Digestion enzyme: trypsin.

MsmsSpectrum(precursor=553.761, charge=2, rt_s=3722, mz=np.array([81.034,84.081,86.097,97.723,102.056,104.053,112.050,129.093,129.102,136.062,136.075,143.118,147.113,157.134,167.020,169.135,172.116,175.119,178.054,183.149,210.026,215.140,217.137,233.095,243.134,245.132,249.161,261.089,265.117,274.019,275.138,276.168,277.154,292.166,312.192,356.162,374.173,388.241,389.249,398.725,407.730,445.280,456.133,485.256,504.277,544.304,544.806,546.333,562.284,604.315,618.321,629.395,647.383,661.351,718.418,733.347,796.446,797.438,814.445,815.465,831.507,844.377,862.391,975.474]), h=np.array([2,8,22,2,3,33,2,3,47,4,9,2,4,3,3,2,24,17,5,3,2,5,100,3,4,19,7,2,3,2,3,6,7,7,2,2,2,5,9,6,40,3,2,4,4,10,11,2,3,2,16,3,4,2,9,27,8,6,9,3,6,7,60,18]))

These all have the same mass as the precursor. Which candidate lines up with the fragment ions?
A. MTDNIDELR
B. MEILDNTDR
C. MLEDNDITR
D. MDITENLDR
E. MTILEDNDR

Final answer: C, MLEDNDITR. Matched fragment ions of the b and y series: 3 for A, 5 for B, 10 for C, 2 for D and 3 for E.

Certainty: 99%
Fragment annotation: 86.097 is Imm-L/I | 102.056 is Imm-E | 104.053 is Imm-M | 175.119 is y1 | 215.140 is internal IT | 217.137 is a2 | 243.134 is internal LE | 245.132 is b2 | 276.168 is y2 | 356.162 is b3-H2O | 374.173 is b3 | 389.249 is y3 | 504.277 is y4 | 618.321 is y5 | 733.347 is y6 | 844.377 is y7-H2O | 862.391 is y7 | 975.474 is y8
Probably co-isolated: YLIATTAAKR (2+, m/z 554.33): 277.154 is b2 | 546.333 is y5 | 647.383 is y6 | 718.418 is y7 | 831.507 is y8